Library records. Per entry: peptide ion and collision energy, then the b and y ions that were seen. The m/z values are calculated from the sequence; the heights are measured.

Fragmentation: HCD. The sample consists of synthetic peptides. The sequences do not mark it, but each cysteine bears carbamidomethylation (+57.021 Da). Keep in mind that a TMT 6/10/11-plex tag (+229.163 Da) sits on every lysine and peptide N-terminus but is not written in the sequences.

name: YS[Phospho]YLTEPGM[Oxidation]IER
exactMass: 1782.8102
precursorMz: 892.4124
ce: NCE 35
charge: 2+
masses: [175.12, 304.16, 393.23, 417.25, 560.23, 718.36, 723.30, 836.38, 948.45, 1061.53, 1066.47, 1224.59]
heights: [100, 9, 74, 15, 7, 35, 6, 25, 8, 6, 10, 9]
annotation: ["y(1)", "y(2)", "b(1)", "y(3)", "b(2)", "y(6)", "b(3)", "b(4)", "y(8)", "y(9)", "b(6)", "y(10)"]

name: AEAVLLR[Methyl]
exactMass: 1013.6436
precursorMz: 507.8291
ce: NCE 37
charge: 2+
masses: [189.13, 301.21, 302.22, 415.30, 430.25, 501.29, 514.37, 585.41, 600.36, 713.44, 714.45, 826.52]
heights: [100, 14, 4, 5, 19, 42, 5, 19, 98, 80, 33, 17]
annotation: ["y(1)", "b(1)", "y(2)", "y(3)", "b(2)", "b(3)", "y(4)", "y(5)", "b(4)", "b(5)", "y(6)", "b(6)"]

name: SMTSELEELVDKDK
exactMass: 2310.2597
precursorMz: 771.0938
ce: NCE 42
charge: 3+
masses: [317.20, 376.28, 424.78, 448.24, 482.30, 491.30, 531.83, 549.29, 588.37, 636.32, 652.89, 717.42, 765.37, 773.96, 848.56, 878.45, 882.00, 932.52, 963.59, 968.50, 1007.49, 1062.66, 1136.53, 1175.74, 1249.62, 1304.78, 1433.83, 1463.71]
heights: [40, 100, 57, 25, 7, 22, 10, 18, 6, 19, 6, 2, 51, 3, 13, 21, 3, 3, 9, 6, 19, 7, 20, 4, 6, 2, 2, 5]
annotation: ["b(1)", "y(1)", "y(3)++", "b(2)", "y(4)++", "y(2)", "y(5)++", "b(3)", "y(6)++", "b(4)", "y(7)++", "y(8)++", "b(5)", "y(9)++", "y(3)", "b(6)", "y(11)++", "y(12)++", "y(4)", "b(13)++", "b(7)", "y(5)", "b(8)", "y(6)", "b(9)", "y(7)", "y(8)", "b(11)"]

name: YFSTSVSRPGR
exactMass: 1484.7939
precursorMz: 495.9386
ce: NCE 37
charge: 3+
masses: [165.10, 175.12, 232.14, 286.67, 329.19, 336.20, 379.72, 393.23, 430.24, 473.76, 540.30, 547.29, 572.33, 579.31, 627.33, 728.38, 758.43, 815.41, 859.47, 946.51, 1001.51, 1093.57]
heights: [6, 75, 10, 7, 100, 6, 14, 62, 12, 19, 78, 60, 19, 18, 69, 51, 21, 72, 12, 22, 8, 15]
annotation: ["y(3)++", "y(1)", "y(2)", "y(5)++", "y(3)", "y(6)++", "y(7)++", "b(1)", "y(8)++", "y(9)++", "b(2)", "y(10)++", "y(5)", "b(8)++", "b(3)", "b(4)", "y(7)", "b(5)", "y(8)", "y(9)", "b(7)", "y(10)"]

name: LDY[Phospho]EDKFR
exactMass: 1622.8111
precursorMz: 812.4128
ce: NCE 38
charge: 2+
masses: [175.12, 322.19, 343.25, 458.28, 583.78, 641.29, 651.82, 679.45, 701.31, 725.36, 794.47, 830.35, 923.51, 945.38, 1166.54, 1281.57, 1302.64, 1449.71]
heights: [43, 15, 30, 73, 22, 5, 5, 100, 6, 19, 14, 13, 5, 60, 25, 11, 3, 15]
annotation: ["y(1)", "y(2)", "b(1)", "b(2)", "y(6)++", "y(7)++", "b(6)++", "y(3)", "b(3)", "b(7)++", "y(4)", "b(4)", "y(5)", "b(5)", "y(6)", "y(7)", "b(6)", "b(7)"]